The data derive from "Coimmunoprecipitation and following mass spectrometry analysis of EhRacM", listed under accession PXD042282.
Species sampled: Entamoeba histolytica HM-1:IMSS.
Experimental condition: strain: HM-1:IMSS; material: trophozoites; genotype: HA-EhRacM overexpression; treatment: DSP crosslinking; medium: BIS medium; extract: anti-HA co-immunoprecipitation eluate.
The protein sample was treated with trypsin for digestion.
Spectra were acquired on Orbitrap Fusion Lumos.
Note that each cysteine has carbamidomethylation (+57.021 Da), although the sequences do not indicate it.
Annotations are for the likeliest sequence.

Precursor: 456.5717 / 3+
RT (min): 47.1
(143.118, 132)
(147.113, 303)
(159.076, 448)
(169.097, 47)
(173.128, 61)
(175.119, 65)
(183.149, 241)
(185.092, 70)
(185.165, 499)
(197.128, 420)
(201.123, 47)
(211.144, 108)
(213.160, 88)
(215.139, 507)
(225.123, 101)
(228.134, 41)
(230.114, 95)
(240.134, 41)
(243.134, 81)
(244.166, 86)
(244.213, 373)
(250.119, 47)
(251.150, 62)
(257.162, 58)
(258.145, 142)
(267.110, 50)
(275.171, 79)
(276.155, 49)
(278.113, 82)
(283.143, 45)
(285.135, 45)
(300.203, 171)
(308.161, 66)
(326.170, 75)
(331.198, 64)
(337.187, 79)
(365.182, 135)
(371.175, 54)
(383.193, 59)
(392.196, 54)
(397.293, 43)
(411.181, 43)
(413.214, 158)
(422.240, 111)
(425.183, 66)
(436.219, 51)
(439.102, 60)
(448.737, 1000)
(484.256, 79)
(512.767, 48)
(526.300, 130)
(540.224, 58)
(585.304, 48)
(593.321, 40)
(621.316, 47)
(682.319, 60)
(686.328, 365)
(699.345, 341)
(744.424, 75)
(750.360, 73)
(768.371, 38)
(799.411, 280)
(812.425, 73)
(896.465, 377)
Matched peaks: 147.113 is y1, 159.076 is internal TG, 169.097 is internal AP, 183.149 is internal PL-CO, 211.144 is internal PL, 215.139 is a2, 225.123 is b2-H2O, 230.114 is internal TGA, 243.134 is b2, 251.150 is internal LH, 258.145 is y2-H2O, 267.110 is internal HE, 276.155 is y2, 326.170 is b3-H2O, 371.175 is internal PLC, 383.193 is b4-H2O, 411.181 is internal CLH, 413.214 is y3, 448.737 is y7^2, 484.256 is y8^2, 512.767 is y9^2, 526.300 is y4, 540.224 is internal CLHE, 621.316 is internal PLCLH, 686.328 is y5, 750.360 is internal PLCLHE, 799.411 is y6, 896.465 is y7
Top hit: ELTGAPLCLHEK 99%
Elemental formula: C59H98N16O19S | Error: +1.3 ppm | Share of listed intensity explained: 57% | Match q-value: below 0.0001 | From protein: Metallo-beta-lactamase family protein (EHI_068560, C4LU47) | Residues: 77-88 | Neutral mass: 1366.693 Da